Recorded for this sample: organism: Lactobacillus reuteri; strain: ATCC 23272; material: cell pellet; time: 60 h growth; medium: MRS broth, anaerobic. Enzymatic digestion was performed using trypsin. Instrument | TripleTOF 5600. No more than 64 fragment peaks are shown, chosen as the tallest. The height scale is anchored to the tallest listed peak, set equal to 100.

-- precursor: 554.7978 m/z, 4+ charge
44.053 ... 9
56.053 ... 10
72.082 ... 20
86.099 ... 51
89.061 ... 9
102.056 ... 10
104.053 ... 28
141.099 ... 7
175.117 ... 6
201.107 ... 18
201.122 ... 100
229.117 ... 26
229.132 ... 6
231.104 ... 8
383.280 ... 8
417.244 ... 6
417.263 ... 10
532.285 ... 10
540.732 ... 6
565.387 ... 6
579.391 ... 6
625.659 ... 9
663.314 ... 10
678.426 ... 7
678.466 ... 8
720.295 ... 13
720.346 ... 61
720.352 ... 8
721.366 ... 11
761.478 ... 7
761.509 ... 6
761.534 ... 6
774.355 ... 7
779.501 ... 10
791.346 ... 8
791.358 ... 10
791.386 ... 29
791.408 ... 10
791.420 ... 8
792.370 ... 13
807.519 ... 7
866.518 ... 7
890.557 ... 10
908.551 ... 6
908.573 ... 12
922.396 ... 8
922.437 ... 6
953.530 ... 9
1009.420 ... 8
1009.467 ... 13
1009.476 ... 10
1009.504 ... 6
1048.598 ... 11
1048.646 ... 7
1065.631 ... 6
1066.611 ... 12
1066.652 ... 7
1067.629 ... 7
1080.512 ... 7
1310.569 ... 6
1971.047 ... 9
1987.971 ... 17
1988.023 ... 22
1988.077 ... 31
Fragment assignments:
ion	m/z
y1 +R	175.117
y3 +NK	417.263
y4 +D	532.285
y5 +M	663.314
y6 +G	720.346
y7 +A	791.386
y8 +M	922.437
y9 +S	1009.467
y10 +A	1080.512
y10^2	540.732
y12 +TE	1310.569
y17^3	625.659
y18 +I	1988.023
b2 +DI	229.117
b7	807.519
y7-NH3	774.355
y18-NH3	1971.047
a2	201.122
internal ILR	383.280
imm. V	72.082
imm. L/I	86.099
imm. E	102.056
imm. M	104.053
Peptide call: DIILRPVVTEASMAGMDNKR - 99%
Elemental formula: C93H162N28O30S2
Calculated mass: 2215.1453 Da
Mass error: +7.6 ppm
Cleavages seen: 13 of 19
Source protein: Large ribosomal subunit protein uL23 (rplW, A5VLK3)
Location: 5-24
Order taken from the database: D1-I2, L4-V7, T9-E10, N18-K19